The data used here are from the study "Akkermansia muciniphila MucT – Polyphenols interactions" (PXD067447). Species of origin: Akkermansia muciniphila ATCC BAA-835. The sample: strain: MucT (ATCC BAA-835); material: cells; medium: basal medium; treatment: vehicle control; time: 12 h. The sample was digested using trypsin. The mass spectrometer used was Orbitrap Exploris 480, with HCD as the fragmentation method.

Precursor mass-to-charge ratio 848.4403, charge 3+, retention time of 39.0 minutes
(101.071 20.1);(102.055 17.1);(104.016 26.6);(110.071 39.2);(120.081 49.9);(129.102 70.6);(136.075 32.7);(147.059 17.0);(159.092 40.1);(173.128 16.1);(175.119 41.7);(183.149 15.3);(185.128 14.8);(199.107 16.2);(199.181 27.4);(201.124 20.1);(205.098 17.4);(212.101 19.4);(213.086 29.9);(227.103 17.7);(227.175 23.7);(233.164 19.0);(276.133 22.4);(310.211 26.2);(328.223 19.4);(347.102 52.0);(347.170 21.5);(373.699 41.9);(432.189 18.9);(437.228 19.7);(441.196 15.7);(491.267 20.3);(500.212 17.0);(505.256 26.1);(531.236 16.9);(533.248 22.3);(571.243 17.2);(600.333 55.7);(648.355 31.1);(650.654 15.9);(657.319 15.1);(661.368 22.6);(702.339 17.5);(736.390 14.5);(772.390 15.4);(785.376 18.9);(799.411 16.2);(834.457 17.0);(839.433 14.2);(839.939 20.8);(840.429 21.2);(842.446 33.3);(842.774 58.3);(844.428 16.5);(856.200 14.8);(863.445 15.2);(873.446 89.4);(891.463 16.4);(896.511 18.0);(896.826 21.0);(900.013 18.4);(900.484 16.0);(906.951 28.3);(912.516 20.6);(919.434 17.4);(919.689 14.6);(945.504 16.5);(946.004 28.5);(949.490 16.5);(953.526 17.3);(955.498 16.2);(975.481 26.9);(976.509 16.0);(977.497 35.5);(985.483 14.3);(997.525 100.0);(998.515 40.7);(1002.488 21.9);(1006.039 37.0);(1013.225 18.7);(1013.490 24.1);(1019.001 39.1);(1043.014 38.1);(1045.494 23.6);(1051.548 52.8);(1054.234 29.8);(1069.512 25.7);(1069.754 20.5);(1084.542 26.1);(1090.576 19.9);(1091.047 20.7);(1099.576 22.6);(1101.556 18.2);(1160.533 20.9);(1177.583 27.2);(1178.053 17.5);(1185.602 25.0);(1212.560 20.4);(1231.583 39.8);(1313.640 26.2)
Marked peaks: 997.525 (y19-NH3 2+), 842.774 (parent-NH3 3+), 120.081 (imm(F)), 373.699 (y6 2+), 175.119 (y1), 159.092 (imm(W)), 1006.039 (y19 2+), 842.446 (parent-H2O 3+), 505.256 (a5), 276.133 (b3), 533.248 (b5), 347.170 (b4), 101.071 (imm(Q)), 1090.576 (y20-NH3 2+), 900.013 (y17 2+), 205.098 (b2), 102.055 (imm(E))
Top hit: FGAAWPDAARVLGLTAAEAREQSR - 90%
PTMs: none | Elemental formula: C111H175N35O34 | Calculated mass: 2542.3041 Da | Precursor mass error: -2.0 ppm | Bond coverage: 7 of 23 | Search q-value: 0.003 | Taxon: Akkermansia muciniphila | Observed mass: 2542.299 Da